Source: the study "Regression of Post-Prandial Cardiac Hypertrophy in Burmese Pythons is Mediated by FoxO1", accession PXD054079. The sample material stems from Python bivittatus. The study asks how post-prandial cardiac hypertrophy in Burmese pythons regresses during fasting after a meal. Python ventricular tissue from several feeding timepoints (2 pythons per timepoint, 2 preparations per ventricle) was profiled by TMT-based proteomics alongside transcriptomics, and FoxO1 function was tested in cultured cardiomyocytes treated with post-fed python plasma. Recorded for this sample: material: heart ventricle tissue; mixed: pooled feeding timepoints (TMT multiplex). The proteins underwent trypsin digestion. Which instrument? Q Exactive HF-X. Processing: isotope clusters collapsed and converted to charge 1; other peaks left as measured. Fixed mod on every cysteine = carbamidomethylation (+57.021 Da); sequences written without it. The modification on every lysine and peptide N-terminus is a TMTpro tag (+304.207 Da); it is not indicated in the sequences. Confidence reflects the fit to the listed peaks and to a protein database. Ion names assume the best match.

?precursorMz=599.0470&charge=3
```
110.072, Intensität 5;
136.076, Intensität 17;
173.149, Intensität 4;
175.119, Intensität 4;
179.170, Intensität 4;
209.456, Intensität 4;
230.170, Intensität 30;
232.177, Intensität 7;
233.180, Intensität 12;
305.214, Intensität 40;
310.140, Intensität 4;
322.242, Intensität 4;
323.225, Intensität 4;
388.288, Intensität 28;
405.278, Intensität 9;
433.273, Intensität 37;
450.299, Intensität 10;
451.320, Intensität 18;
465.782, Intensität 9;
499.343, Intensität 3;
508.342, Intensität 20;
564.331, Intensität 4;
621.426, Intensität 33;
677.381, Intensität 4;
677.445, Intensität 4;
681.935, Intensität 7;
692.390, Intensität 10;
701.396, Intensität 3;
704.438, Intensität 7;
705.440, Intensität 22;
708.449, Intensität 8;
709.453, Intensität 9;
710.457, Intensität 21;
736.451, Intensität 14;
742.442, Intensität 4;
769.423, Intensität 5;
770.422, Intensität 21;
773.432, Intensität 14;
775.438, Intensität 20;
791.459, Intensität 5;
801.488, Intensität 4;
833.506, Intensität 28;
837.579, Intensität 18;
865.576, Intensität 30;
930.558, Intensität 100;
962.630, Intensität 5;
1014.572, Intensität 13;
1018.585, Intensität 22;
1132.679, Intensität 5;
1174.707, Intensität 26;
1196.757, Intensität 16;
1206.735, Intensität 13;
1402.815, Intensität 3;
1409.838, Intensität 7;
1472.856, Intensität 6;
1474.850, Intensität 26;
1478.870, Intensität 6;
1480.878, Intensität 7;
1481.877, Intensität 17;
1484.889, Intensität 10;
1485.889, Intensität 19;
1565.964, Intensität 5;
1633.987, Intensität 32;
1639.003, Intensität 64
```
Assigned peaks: 930.558 y(6)+, 305.214 tag ion, 433.273 b(1)+, 621.426 y(3)+, 865.576 b(2)+, 833.506 y(5)+, 1174.707 b(5)+, 508.342 y(2)+, 451.320 y(1)+, 837.579 a(2)+, 736.451 y(4)+, 405.278 a(1)+, 465.782 y(6)++, 681.935 y(7)++, 962.630 b(3)+, 310.140 int PPD, 742.442 int KPPD
Putative IDs:
1. QKPPDLGK | 0.99
Mods: only the fixed ones; Elemental formula: C63[13C]21H142N14[15N]6O21; Calculated monoisotopic mass: 1794.1185 Da; Matched intensity: 42%; Bond coverage: 7 of 7; Species: Python bivittatus; Order not shown by the fragments: none